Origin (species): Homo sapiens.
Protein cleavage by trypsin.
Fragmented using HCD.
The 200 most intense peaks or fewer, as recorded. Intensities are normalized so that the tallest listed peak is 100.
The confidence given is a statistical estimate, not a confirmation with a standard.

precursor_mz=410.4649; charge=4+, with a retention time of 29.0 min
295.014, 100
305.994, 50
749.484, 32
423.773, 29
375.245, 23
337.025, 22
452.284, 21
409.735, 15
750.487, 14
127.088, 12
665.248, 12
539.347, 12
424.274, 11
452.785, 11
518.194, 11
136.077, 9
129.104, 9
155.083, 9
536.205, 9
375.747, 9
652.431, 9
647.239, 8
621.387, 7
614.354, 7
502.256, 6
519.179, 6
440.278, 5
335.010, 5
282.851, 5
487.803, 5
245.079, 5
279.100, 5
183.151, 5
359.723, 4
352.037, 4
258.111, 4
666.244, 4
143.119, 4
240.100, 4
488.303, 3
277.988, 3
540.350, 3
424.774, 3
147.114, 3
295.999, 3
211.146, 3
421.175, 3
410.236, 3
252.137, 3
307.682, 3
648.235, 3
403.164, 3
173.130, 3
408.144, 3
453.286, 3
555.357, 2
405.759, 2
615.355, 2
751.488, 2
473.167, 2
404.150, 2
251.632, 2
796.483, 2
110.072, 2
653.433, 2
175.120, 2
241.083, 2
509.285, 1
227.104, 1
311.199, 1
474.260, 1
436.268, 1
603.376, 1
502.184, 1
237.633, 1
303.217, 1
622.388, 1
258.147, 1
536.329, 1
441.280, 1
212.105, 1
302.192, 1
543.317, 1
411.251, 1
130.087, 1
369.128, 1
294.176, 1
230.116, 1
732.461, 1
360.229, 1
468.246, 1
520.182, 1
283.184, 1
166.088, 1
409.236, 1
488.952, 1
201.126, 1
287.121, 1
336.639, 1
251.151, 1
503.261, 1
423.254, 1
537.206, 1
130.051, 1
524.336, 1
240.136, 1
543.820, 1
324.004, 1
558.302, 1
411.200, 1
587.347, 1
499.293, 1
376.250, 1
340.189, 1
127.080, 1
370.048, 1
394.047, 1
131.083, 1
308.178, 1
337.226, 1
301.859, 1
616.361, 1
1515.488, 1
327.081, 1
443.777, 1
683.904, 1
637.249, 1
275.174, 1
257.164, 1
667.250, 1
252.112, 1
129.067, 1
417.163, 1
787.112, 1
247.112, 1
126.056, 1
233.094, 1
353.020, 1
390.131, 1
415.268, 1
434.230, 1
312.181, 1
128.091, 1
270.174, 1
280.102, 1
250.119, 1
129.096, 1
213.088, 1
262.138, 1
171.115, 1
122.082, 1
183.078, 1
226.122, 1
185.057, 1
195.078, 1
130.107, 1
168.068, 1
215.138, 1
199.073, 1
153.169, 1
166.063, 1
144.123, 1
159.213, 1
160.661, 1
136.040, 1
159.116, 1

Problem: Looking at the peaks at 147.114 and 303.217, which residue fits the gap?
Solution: The interval measures 156.103 and matches arginine (R), residue mass 156.101.

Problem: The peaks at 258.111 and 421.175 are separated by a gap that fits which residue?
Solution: The spacing comes out at 163.064. That corresponds to tyrosine (Y), residue mass 163.063.

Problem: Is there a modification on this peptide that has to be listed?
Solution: No modifications to list.

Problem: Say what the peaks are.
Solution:
147.11 y1 +K
303.22 y2 +R
440.28 y3 +H
539.35 y4 +V
270.17 y4++
652.43 y5 +I
749.48 y6 +P
375.25 y6++
423.77 y7++ +P
282.85 y7+++
452.28 y8++ +G
301.86 y8+++
487.80 y9++ +A
258.11 b2 +QE
421.18 b3 +Y
536.21 b4 +D
665.25 b5 +E
129.10 y1-H2O
130.09 y1-NH3
423.25 y3-NH3
732.46 y6-NH3
543.32 y10-H2O++
240.10 b2-H2O
241.08 b2-NH3
403.16 b3-H2O
404.15 b3-NH3
518.19 b4-H2O
519.18 b4-NH3
647.24 b5-H2O
230.12 a2
637.25 a5
127.09 internal GP-CO
129.07 internal AG
155.08 internal GP
183.15 internal PI-CO
211.15 internal PI
226.12 internal AGP
245.08 internal DE
252.14 internal GPP
279.10 internal YD
390.13 internal EYD-H2O
408.14 internal EYD
603.38 internal PIVHR
110.07 immonium H
136.08 immonium Y
128.09 internal GP-CO M+1
130.11 y1-H2O M+1
280.10 internal YD M+1
283.18 y7+++ M+1
375.75 y6++ M+1
376.25 y6++ M+2
424.27 y7++ M+1
424.77 y7++ M+2
441.28 y3 M+1
452.79 y8++ M+1
453.29 y8++ M+2
488.30 y9++ M+1
520.18 b4-NH3 M+1
537.21 b4 M+1
540.35 y4 M+1
543.82 y10-H2O++ M+1
653.43 y5 M+1
750.49 y6 M+1
751.49 y6 M+2

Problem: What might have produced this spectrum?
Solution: QEYDEAGPPIVHRK
Est. probability: 99%
Other candidates: none in contention

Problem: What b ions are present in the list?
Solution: b2, b3, b4 and b5.

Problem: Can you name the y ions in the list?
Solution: y1, y2, y3, y4, y5, y6, y7, y8 and y9.

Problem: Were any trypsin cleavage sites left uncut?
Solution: 1, after R13.

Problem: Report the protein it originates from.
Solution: Beta-actin-like protein 2 (ACTBL2, Q562R1), residues 361 to 374.